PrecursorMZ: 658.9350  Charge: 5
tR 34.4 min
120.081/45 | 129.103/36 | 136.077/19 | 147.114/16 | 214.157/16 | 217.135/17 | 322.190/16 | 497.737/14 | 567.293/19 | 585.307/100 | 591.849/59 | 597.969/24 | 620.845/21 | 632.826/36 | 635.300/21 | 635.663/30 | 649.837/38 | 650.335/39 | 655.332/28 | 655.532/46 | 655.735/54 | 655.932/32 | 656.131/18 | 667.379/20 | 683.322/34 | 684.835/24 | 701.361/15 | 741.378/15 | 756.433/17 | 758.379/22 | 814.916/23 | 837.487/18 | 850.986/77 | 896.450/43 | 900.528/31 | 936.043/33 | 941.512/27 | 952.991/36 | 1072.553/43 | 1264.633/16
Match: QLGREPSNEEFVLYLNHPGDALKTMEFR
Certainty: 90%
Other contenders: none
PTMs: none; Calculated mass: 3289.6190 Da; Precursor mass error: +6.0 ppm; Matched intensity: 52%; Bonds covered: 8 of 27; Stretches of unproven order: Q1-V12, P18-K23, T24-E26, F27-R28
Identified fragments:
322.190 → y2
683.322 → y5
1264.633 → y11
632.826 → y11^2+
701.361 → y12^2+
758.379 → y13^2+
814.916 → y14^2+
896.450 → y15^2+
597.969 → y15^3+
952.991 → y16^2+
635.663 → y16^3+
567.293 → b5-NH3
497.737 → b9-NH3^2+
635.300 → b11-H2O^2+
684.835 → b12-H2O^2+
741.378 → b13-H2O^2+
214.157 → a2
655.332 → p-H2O^5+
655.532 → p-NH3^5+
120.081 → imm F
136.077 → imm Y
655.735 → p-NH3^5+ 13C
655.932 → p-NH3^5+ 13C2
656.131 → p-NH3^5+ 13C3

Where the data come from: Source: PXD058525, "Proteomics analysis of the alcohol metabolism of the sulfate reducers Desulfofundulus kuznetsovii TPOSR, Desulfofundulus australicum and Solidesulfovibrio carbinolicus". Conditions of this sample: material: cells; genotype: wild type; treatment: electron donor: ethanol; dose: 20 mM; medium: sulfate basal medium with cobalt and vitamin B12; time: mid-exponential phase. The enzyme used for digestion was trypsin. How were the spectra acquired? On Orbitrap Exploris 480, using HCD.